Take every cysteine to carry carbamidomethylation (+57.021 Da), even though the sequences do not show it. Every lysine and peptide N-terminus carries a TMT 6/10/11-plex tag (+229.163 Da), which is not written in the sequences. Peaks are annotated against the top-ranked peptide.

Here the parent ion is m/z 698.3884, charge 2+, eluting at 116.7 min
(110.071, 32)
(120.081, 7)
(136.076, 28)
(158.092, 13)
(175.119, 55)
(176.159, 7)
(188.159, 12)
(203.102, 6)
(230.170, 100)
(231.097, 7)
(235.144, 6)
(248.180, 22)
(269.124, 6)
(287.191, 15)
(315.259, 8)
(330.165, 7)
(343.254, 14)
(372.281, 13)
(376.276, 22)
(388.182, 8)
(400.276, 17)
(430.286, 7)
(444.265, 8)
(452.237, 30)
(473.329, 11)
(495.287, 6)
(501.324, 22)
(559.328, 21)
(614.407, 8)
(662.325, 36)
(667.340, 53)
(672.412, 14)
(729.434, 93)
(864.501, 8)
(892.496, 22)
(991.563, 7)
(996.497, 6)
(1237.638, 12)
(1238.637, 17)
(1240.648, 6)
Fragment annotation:
175.119: y1 +R
667.340: y5
996.497: y8 +TLD
287.191: b1 +G
400.276: b2 +L
501.324: b3 +T
614.407: b4 +L
729.434: b5 +D
892.496: b6 +Y
991.563: b7 +V
158.092: y1-NH3
388.182: y3-NH3
372.281: a2
473.329: a3
864.501: a6
203.102: int. TE-CO
231.097: int. TE
330.165: int. TLD
136.076: imm Y
230.170: cleaved tag
Proposed peptides: {"GLTLDYVTER": "99%"}
Molecular formula: C59[13C]4H103N14[15N]O20 | Precursor error: +1.0 ppm | Cleavages seen: 8 of 9 | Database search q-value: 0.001 | Termini: one end was not made by the enzyme | Order not shown by the fragments: T8-E9

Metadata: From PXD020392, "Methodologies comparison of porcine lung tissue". The specimen is from Sus scrofa domesticus. Recorded for this sample: material: lung tissue; tmt mix: control and hydrogen sulfide inhalation lung samples; fraction: fraction 4. Proteolysis was carried out with trypsin. Data were collected with HCD fragmentation on Orbitrap Fusion Lumos.